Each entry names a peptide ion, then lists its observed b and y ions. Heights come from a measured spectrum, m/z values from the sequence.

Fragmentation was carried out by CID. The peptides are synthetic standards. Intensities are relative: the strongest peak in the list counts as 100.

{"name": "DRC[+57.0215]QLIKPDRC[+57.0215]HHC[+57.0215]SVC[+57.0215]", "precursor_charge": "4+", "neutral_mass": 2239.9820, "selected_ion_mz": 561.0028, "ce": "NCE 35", "MZ": [179.048, 216.587, 267.104, 272.135, 278.117, 305.501, 320.448, 331.623, 337.158, 365.149, 372.481, 376.194, 393.700, 400.152, 410.824, 428.228, 432.166, 443.174, 480.168, 506.274, 525.180, 527.258, 558.218, 563.787, 572.944, 603.948, 615.732, 626.287, 641.838, 657.292, 662.238, 664.258, 673.309, 709.326, 728.306, 784.848, 786.393, 790.383, 799.297, 841.390, 858.912, 905.419, 914.488, 959.328, 982.443, 985.434, 1011.540, 1115.429, 1126.567, 1230.456, 1327.509], "RelativeIntensity": [57, 1, 1, 2, 13, 1, 1, 1, 4, 4, 2, 2, 4, 2, 3, 5, 6, 3, 12, 11, 53, 52, 1, 9, 41, 4, 10, 24, 15, 7, 23, 58, 100, 43, 36, 10, 28, 21, 4, 6, 12, 1, 5, 1, 1, 1, 1, 1, 1, 1, 1], "assignment": ["y1+", "b3++", "y6+++", "b2+", "y2+", "b7+++", "y7+++", "y5++", "b5++", "y3+", "y8+++", "b9+++", "b6++", "y6++", "y9+++", "b10+++", "b3+", "y10+++", "y7++", "b8++", "y4+", "b12+++", "y8++", "b9++", "b13+++", "y14+++", "y9++", "b14+++", "b10++", "y15+++", "y5+", "y10++", "b5+", "y16+++", "y11++", "y12++", "b6+", "b12++", "y6+", "y13++", "b13++", "y14++", "b7+", "y7+", "b15++", "y15++", "b8+", "y8+", "b9+", "y9+", "y10+"]}

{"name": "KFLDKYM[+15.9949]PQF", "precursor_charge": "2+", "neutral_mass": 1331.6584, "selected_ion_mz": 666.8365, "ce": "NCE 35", "MZ": [276.171, 294.145, 389.255, 391.198, 398.224, 415.199, 504.282, 520.268, 529.255, 538.233, 584.297, 602.789, 632.377, 701.296, 795.440, 829.391, 942.475, 944.418, 1039.528, 1057.502, 1167.587, 1204.571], "RelativeIntensity": [25, 9, 16, 100, 1, 4, 42, 29, 15, 23, 89, 14, 29, 6, 19, 40, 98, 48, 13, 68, 2, 88], "assignment": ["b2+", "y2+", "b3+", "y3+", "b6++", "y6++", "b4+", "b8++", "y8++", "y4+", "b9++", "y9++", "b5+", "y5+", "b6+", "y6+", "b7+", "y7+", "b8+", "y8+", "b9+", "y9+"]}

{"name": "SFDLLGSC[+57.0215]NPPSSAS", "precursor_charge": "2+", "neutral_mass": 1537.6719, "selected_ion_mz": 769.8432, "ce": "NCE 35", "MZ": [235.108, 264.119, 350.135, 351.151, 448.204, 463.219, 545.257, 576.303, 633.324, 659.299, 720.356, 819.330, 880.387, 906.362, 963.384, 994.430, 1076.468, 1091.483, 1188.535, 1189.552, 1275.567, 1304.579, 1362.599, 1433.637, 1451.647], "RelativeIntensity": [2, 1, 19, 3, 3, 20, 77, 52, 16, 21, 19, 17, 14, 26, 100, 59, 32, 4, 1, 4, 8, 2, 5, 1, 1], "assignment": ["b2+", "y3+", "b3+", "y4+", "y5+", "b4+", "y6+", "b5+", "b6+", "y7+", "b7+", "y8+", "b8+", "y9+", "y10+", "b9+", "y11+", "b10+", "b11+", "y12+", "b12+", "y13+", "b13+", "b14+", "y14+"]}

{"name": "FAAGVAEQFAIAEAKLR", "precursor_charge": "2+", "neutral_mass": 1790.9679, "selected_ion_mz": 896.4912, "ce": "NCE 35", "MZ": [288.203, 290.150, 347.171, 416.298, 436.272, 446.240, 487.335, 517.277, 573.835, 616.378, 638.356, 646.320, 673.875, 687.415, 723.409, 751.920, 752.893, 774.378, 787.438, 800.499, 809.435, 822.957, 871.536, 921.446, 992.484, 1018.604, 1105.568, 1146.663, 1176.605, 1275.706, 1305.647, 1346.743, 1376.684, 1445.811, 1502.833, 1504.779, 1573.870, 1617.864], "RelativeIntensity": [5, 2, 7, 8, 1, 13, 32, 7, 5, 32, 7, 10, 28, 87, 18, 39, 12, 13, 77, 44, 5, 14, 63, 13, 14, 61, 19, 66, 6, 57, 12, 100, 3, 6, 4, 3, 2, 13], "assignment": ["y2+", "b3+", "b4+", "y3+", "y8++", "b5+", "y4+", "b6+", "y10++", "y5+", "y11++", "b7+", "y12++", "y6+", "y13++", "y14++", "b15++", "b8+", "y15++", "y7+", "b16++", "y16++", "y8+", "b9+", "b10+", "y9+", "b11+", "y10+", "b12+", "y11+", "b13+", "y12+", "b14+", "y13+", "y14+", "b15+", "y15+", "b16+"]}

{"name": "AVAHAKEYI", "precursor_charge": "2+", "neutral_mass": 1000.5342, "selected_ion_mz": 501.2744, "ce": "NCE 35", "MZ": [171.113, 242.150, 289.674, 295.165, 312.174, 354.195, 379.209, 380.703, 416.222, 424.208, 435.727, 450.246, 465.756, 552.303, 578.341, 623.340, 707.383, 760.399, 831.436, 870.447, 930.504], "RelativeIntensity": [9, 3, 2, 13, 1, 2, 12, 40, 100, 4, 72, 11, 10, 9, 9, 30, 10, 19, 22, 14, 1], "assignment": ["b2+", "b3+", "b6++", "y2+", "y5++", "b7++", "b4+", "y6++", "y7++", "y3+", "b8++", "b5+", "y8++", "y4+", "b6+", "y5+", "b7+", "y6+", "y7+", "b8+", "y8+"]}

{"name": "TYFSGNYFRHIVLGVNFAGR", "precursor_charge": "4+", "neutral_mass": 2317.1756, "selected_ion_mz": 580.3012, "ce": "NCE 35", "MZ": [175.119, 225.627, 232.140, 265.118, 282.648, 303.178, 332.182, 394.896, 412.187, 417.235, 425.196, 450.246, 462.891, 499.219, 523.311, 533.609, 556.240, 564.289, 568.762, 585.639, 588.322, 591.841, 623.653, 636.339, 637.291, 663.357, 669.891, 670.283, 672.676, 685.362, 693.833, 696.355, 715.362, 720.379, 739.717, 743.367, 743.425, 799.909, 828.420, 833.346, 833.463, 877.954, 910.489, 932.531, 934.976, 980.415, 1027.540, 1045.615, 1136.516, 1182.674, 1655.833], "RelativeIntensity": [3, 3, 6, 15, 6, 17, 2, 2, 3, 6, 2, 20, 3, 6, 18, 6, 6, 17, 19, 2, 2, 5, 25, 9, 5, 8, 2, 5, 17, 100, 4, 6, 4, 8, 8, 10, 10, 5, 21, 5, 5, 32, 1, 3, 35, 1, 1, 2, 1, 1, 1], "assignment": ["y1+", "y4++", "y2+", "b2+", "y5++", "y3+", "y6++", "y11+++", "b3+", "y8++", "b10+++", "y4+", "b11+++", "b4+", "y10++", "b13+++", "b5+", "y5+", "b9++", "b15+++", "y15+++", "y11++", "b16+++", "y17+++", "b10++", "y6+", "y12++", "b6+", "b17+++", "y18+++", "b11++", "b18+++", "b19+++", "y7+", "y19+++", "b12++", "y13++", "b13++", "b14++", "b7+", "y8+", "b15++", "y16++", "y9+", "b16++", "b8+", "y18++", "y10+", "b9+", "y11+", "b14+"]}

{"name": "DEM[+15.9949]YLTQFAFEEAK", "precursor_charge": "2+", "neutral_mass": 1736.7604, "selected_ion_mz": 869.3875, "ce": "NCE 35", "MZ": [245.077, 347.193, 392.112, 421.208, 476.235, 485.237, 555.176, 623.304, 668.260, 673.835, 694.341, 747.353, 769.307, 811.874, 841.409, 897.366, 969.468, 1044.434, 1070.515, 1115.471, 1183.599, 1262.540, 1346.663, 1391.582, 1493.698, 1520.625, 1591.662, 1622.741], "RelativeIntensity": [1, 5, 11, 1, 15, 1, 16, 37, 33, 1, 30, 27, 16, 5, 57, 11, 38, 16, 100, 20, 35, 13, 18, 9, 1, 7, 5, 1], "assignment": ["b2+", "y3+", "b3+", "y7++", "y4+", "y8++", "b4+", "y5+", "b5+", "y11++", "y6+", "y12++", "b6+", "y13++", "y7+", "b7+", "y8+", "b8+", "y9+", "b9+", "y10+", "b10+", "y11+", "b11+", "y12+", "b12+", "b13+", "y13+"]}

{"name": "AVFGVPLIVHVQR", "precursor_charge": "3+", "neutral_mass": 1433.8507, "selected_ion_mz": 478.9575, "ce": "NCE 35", "MZ": [152.092, 171.113, 175.119, 201.627, 270.156, 303.178, 318.181, 375.203, 376.232, 402.246, 432.774, 474.271, 481.301, 517.313, 530.835, 539.305, 559.346, 566.847, 571.324, 630.877, 638.373, 682.414, 684.408, 751.457, 797.492, 864.541, 896.560, 961.594, 1132.688], "RelativeIntensity": [1, 50, 2, 1, 2, 1, 19, 12, 6, 4, 5, 1, 1, 1, 28, 12, 100, 1, 1, 1, 10, 2, 1, 6, 1, 1, 1, 1, 1], "assignment": ["y2++", "b2+", "y1+", "y3++", "y4++", "y2+", "b3+", "b4+", "y6++", "y3+", "y7++", "b5+", "y8++", "b10++", "y9++", "y4+", "y10++", "b11++", "b6+", "b12++", "y5+", "y12++", "b7+", "y6+", "b8+", "y7+", "b9+", "y8+", "b11+"]}

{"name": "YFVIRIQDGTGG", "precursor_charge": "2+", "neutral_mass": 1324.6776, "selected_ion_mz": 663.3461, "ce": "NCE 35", "MZ": [234.108, 291.130, 311.139, 402.204, 406.157, 410.207, 460.771, 508.280, 518.285, 523.292, 534.215, 546.795, 581.814, 597.319, 625.830, 647.299, 679.393, 792.477, 803.401, 916.485, 920.535, 1015.553, 1035.562, 1092.584, 1162.621, 1193.631, 1250.653], "RelativeIntensity": [4, 7, 56, 1, 29, 38, 1, 8, 5, 13, 32, 4, 5, 97, 41, 32, 41, 44, 58, 66, 100, 76, 40, 12, 2, 6, 1], "assignment": ["y3+", "y4+", "b2+", "y8++", "y5+", "b3+", "b7++", "y10++", "b8++", "b4+", "y6+", "b9++", "y11++", "b10++", "b11++", "y7+", "b5+", "b6+", "y8+", "y9+", "b7+", "y10+", "b8+", "b9+", "y11+", "b10+", "b11+"]}

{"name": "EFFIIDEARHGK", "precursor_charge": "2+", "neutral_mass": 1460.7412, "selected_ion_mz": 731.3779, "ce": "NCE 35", "MZ": [204.134, 277.118, 341.193, 349.191, 424.187, 463.246, 497.294, 519.788, 537.271, 561.285, 568.331, 593.322, 629.814, 650.355, 658.325, 666.857, 697.374, 765.382, 812.401, 894.424, 925.485, 965.461, 1038.569, 1121.563, 1185.637, 1258.621, 1315.643, 1332.706], "RelativeIntensity": [1, 27, 15, 3, 43, 9, 16, 31, 28, 2, 29, 62, 10, 12, 56, 86, 72, 8, 87, 6, 100, 3, 29, 34, 10, 19, 7, 1], "assignment": ["y2+", "b2+", "y3+", "y6++", "b3+", "y8++", "y4+", "y9++", "b4+", "b9++", "y5+", "y10++", "b10++", "b5+", "b11++", "y11++", "y6+", "b6+", "y7+", "b7+", "y8+", "b8+", "y9+", "b9+", "y10+", "b10+", "b11+", "y11+"]}

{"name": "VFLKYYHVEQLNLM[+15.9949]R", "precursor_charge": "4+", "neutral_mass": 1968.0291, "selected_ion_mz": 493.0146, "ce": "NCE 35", "MZ": [161.581, 175.119, 218.123, 247.144, 275.144, 322.154, 326.197, 331.686, 350.864, 360.228, 385.869, 393.878, 395.716, 435.238, 436.564, 440.224, 460.237, 476.258, 488.323, 494.578, 512.273, 525.792, 537.277, 549.281, 549.968, 574.971, 578.301, 590.313, 598.980, 651.386, 654.343, 659.832, 662.365, 710.885, 741.364, 767.906, 814.450, 824.448, 935.488, 951.509, 1050.577], "RelativeIntensity": [1, 2, 3, 2, 5, 13, 1, 4, 1, 1, 1, 1, 1, 30, 20, 1, 2, 2, 1, 1, 32, 1, 1, 18, 15, 3, 1, 4, 4, 1, 100, 1, 1, 27, 1, 23, 1, 1, 1, 1, 1], "assignment": ["y2++", "y1+", "y3++", "b2+", "y4++", "y2+", "b5++", "y5++", "b8+++", "b3+", "y9+++", "b9+++", "y6++", "y3+", "b10+++", "y10+++", "y7++", "b7++", "b4+", "y11+++", "b12+++", "b8++", "y12+++", "y4+", "b13+++", "y13+++", "y9++", "b9++", "b14+++", "b5+", "b10++", "y10++", "y5+", "b11++", "y11++", "b12++", "b6+", "b13++", "y14++", "b7+", "b8+"]}

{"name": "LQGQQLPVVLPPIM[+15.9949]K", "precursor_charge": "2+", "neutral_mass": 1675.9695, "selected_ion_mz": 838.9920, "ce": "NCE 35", "MZ": [242.150, 294.148, 299.171, 407.232, 407.249, 427.230, 504.285, 505.309, 555.289, 561.851, 601.338, 625.881, 668.373, 689.910, 714.422, 765.425, 782.450, 813.490, 864.494, 912.559, 963.562, 1009.611, 1076.646, 1122.696, 1173.699, 1250.754, 1270.752, 1378.813, 1383.836, 1435.834, 1530.871], "RelativeIntensity": [1, 1, 1, 1, 1, 4, 3, 1, 3, 1, 100, 1, 14, 1, 20, 1, 1, 9, 4, 1, 16, 65, 60, 11, 1, 5, 1, 1, 1, 5, 1], "assignment": ["b2+", "y2+", "b3+", "y3+", "y7++", "b4+", "y4+", "y9++", "b5+", "y10++", "y5+", "y11++", "b6+", "y12++", "y6+", "b7+", "y14++", "y7+", "b8+", "y8+", "b9+", "y9+", "b10+", "y10+", "b11+", "y11+", "b12+", "y12+", "b13+", "y13+", "b14+"]}